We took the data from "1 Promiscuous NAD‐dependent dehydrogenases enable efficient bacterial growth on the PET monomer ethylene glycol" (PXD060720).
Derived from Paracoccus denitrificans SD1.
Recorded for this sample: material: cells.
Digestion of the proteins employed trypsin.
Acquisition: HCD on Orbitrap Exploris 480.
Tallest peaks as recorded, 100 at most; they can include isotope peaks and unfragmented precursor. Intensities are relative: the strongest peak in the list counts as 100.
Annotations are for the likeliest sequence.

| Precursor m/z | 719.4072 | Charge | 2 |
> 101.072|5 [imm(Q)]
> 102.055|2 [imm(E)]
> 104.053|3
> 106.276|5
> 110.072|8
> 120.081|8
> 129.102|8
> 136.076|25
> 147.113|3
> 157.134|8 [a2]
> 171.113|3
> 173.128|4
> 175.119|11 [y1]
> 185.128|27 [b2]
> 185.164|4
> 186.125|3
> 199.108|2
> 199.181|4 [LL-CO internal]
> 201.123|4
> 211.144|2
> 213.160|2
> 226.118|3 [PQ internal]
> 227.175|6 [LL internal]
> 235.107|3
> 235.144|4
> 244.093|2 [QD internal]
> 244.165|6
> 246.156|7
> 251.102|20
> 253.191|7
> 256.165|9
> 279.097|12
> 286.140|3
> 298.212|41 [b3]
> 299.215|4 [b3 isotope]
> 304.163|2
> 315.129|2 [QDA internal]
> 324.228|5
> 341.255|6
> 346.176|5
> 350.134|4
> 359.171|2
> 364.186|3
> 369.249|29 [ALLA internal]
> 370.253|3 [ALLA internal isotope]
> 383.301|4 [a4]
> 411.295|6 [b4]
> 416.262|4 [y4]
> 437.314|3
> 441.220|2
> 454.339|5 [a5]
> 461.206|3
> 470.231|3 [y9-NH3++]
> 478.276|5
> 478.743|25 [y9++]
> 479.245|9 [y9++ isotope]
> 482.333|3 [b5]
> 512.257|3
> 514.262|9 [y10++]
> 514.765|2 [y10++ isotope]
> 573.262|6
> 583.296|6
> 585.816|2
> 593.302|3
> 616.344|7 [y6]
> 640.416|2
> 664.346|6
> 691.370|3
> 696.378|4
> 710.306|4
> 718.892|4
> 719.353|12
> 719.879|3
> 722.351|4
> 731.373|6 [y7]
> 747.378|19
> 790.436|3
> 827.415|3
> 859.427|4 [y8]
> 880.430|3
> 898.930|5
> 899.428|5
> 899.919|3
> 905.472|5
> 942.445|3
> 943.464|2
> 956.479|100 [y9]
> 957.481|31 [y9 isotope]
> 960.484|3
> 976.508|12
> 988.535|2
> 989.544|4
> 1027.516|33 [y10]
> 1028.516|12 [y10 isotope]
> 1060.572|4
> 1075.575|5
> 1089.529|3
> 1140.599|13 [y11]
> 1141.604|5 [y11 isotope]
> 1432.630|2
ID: LALLAPQDAEGALR (99%)
Precursor error: +0.8 ppm | Matched intensity: 55% | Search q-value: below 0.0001 | From protein: Polynucleotide adenylyltransferase region (Pden_2575, A1B568) | Protein positions: 263-276 | Organism: Paracoccus denitrificans | Neutral mass: 1436.800 Da | Residues the ladder does not order: L1-A2, A9-E10, G11-L13
Another precursor seems to contribute: ISYVADVAQFTPK (2+), giving y1 147.113, b2 201.123, y2 244.165, b3 364.186, y8 905.472, y9 976.508, y10 1075.575